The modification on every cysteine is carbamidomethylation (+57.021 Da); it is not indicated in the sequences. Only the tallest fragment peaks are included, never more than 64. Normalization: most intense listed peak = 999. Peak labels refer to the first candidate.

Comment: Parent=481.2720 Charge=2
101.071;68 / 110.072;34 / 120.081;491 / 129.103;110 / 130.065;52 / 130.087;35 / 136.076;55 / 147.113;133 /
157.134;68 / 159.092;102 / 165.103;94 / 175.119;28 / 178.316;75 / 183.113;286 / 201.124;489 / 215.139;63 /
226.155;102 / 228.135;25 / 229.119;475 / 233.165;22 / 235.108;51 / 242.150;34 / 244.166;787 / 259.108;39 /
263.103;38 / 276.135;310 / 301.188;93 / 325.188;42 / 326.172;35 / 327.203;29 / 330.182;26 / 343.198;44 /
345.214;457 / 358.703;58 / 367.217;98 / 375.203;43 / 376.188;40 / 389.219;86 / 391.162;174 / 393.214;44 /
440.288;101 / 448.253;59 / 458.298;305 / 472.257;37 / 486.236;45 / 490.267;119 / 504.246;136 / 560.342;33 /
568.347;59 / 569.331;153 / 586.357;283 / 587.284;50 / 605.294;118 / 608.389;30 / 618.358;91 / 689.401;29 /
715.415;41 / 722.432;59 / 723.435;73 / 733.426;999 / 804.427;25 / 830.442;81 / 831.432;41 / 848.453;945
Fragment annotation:
147.113: y1 +K
244.166: y2 +P
345.214: y3 +T
458.298: y4 +I
586.357: y5 +Q
733.426: y6 +F
367.217: y6(2+)
848.453: y7 +D
229.119: b2 +LD
376.188: b3 +F
504.246: b4 +Q
129.103: y1-18
130.087: y1-17
226.155: y2-18
327.203: y3-18
440.288: y4-18
568.347: y5-18
569.331: y5-17
715.415: y6-18
358.703: y6-17(2+)
830.442: y7-18
831.432: y7-17
486.236: b4-18
201.124: a2
215.139: IT internal
235.108: DF-28 internal
242.150: QI internal
263.103: DF internal
276.135: FQ internal
325.188: QIT-18 internal
343.198: QIT internal
389.219: FQI internal
391.162: DFQ internal
490.267: FQIT internal
101.071: imm. Q
120.081: imm. F
Top candidate: LDFQITPK
Estimated confidence: 99%
Elemental formula: C45H72N10O13
Mass error: +1.5 ppm
Share of listed intensity explained: 81%
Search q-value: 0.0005
Termini: one end was not made by the enzyme

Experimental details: Sample origin: Homo sapiens. Sample details: method: Orbitrap Fusion Lumos, trypsin digest, EThcD. The enzyme used for digestion was trypsin. Fragmented using HCD.